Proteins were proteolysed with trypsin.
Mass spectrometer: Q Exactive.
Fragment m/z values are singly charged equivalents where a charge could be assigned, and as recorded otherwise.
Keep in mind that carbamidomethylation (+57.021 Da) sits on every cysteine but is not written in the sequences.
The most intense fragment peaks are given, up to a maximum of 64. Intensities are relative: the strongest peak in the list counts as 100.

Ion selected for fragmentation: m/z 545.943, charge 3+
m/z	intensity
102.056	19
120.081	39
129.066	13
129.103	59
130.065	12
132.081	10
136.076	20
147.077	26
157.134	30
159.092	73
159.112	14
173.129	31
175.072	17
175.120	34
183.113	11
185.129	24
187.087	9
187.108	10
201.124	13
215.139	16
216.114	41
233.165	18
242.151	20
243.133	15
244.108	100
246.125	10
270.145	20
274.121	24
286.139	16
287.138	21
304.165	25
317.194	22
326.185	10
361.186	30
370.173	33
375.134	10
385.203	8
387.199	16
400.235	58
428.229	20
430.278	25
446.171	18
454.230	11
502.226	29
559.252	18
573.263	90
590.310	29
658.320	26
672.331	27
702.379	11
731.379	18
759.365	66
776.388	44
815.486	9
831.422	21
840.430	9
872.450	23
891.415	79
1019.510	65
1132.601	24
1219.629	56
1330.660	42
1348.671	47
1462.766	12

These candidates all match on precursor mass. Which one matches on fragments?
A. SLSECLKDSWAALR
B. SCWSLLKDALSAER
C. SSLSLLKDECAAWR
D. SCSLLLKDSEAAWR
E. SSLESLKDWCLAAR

The answer is E.

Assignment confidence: 0.99
Labelled peaks:
m/z 175.120: y(1)
m/z 317.194: y(3)
m/z 430.278: y(4)
m/z 590.310: y(5)
m/z 776.388: y(6)
m/z 891.415: y(7)
m/z 1019.510: y(8)
m/z 1132.601: y(9)
m/z 1219.629: y(10)
m/z 1348.671: y(11)
m/z 731.379: y(12)++
m/z 175.072: b(2)
m/z 759.365: y(6)-NH3
m/z 1330.660: y(11)-H2O
m/z 270.145: b(3)-H2O
m/z 147.077: a(2)
m/z 102.056: imm(E)
m/z 159.092: imm(W)